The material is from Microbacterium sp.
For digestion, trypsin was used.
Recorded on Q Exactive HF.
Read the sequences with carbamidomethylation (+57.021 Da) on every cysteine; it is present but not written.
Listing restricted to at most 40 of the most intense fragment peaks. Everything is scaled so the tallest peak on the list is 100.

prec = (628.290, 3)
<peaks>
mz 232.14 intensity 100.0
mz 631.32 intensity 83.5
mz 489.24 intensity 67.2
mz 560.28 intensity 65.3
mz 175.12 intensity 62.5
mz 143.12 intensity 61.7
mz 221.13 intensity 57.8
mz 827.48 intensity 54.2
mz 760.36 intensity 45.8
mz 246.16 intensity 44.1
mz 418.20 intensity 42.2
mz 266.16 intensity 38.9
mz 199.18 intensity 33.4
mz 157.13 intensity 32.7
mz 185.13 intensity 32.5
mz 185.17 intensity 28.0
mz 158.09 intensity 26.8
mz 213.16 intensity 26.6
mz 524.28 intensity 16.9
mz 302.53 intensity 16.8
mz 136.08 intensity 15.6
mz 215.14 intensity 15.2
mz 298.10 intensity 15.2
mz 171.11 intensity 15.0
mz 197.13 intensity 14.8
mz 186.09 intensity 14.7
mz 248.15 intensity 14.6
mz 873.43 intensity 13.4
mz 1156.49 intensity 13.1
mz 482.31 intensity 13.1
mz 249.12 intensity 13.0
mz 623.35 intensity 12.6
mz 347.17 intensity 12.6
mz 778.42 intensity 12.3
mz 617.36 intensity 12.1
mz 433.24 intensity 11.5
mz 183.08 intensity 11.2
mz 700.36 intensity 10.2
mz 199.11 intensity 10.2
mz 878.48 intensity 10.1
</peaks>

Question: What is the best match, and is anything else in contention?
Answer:
- TFEDQFGGQLEAAAADGR (0.99)

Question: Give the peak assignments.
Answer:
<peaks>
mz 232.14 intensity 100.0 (y2)
mz 631.32 intensity 83.5 (y7)
mz 489.24 intensity 67.2 (y5)
mz 560.28 intensity 65.3 (y6)
mz 175.12 intensity 62.5 (y1)
mz 143.12 intensity 61.7 (unassigned)
mz 221.13 intensity 57.8 (a2)
mz 827.48 intensity 54.2 (unassigned)
mz 760.36 intensity 45.8 (y8)
mz 246.16 intensity 44.1 (unassigned)
mz 418.20 intensity 42.2 (y4)
mz 266.16 intensity 38.9 (unassigned)
mz 199.18 intensity 33.4 (unassigned)
mz 157.13 intensity 32.7 (unassigned)
mz 185.13 intensity 32.5 (unassigned)
mz 185.17 intensity 28.0 (unassigned)
mz 158.09 intensity 26.8 (y1-NH3)
mz 213.16 intensity 26.6 (unassigned)
mz 524.28 intensity 16.9 (unassigned)
mz 302.53 intensity 16.8 (unassigned)
mz 136.08 intensity 15.6 (unassigned)
mz 215.14 intensity 15.2 (unassigned)
mz 298.10 intensity 15.2 (unassigned)
mz 171.11 intensity 15.0 (unassigned)
mz 197.13 intensity 14.8 (unassigned)
mz 186.09 intensity 14.7 (GQ internal)
mz 248.15 intensity 14.6 (unassigned)
mz 873.43 intensity 13.4 (y9)
mz 1156.49 intensity 13.1 (unassigned)
mz 482.31 intensity 13.1 (unassigned)
mz 249.12 intensity 13.0 (b2)
mz 623.35 intensity 12.6 (unassigned)
mz 347.17 intensity 12.6 (y3)
mz 778.42 intensity 12.3 (unassigned)
mz 617.36 intensity 12.1 (unassigned)
mz 433.24 intensity 11.5 (unassigned)
mz 183.08 intensity 11.2 (unassigned)
mz 700.36 intensity 10.2 (unassigned)
mz 199.11 intensity 10.2 (unassigned)
mz 878.48 intensity 10.1 (unassigned)
</peaks>

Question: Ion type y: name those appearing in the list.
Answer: y1, y2, y3, y4, y5, y6, y7, y8 and y9.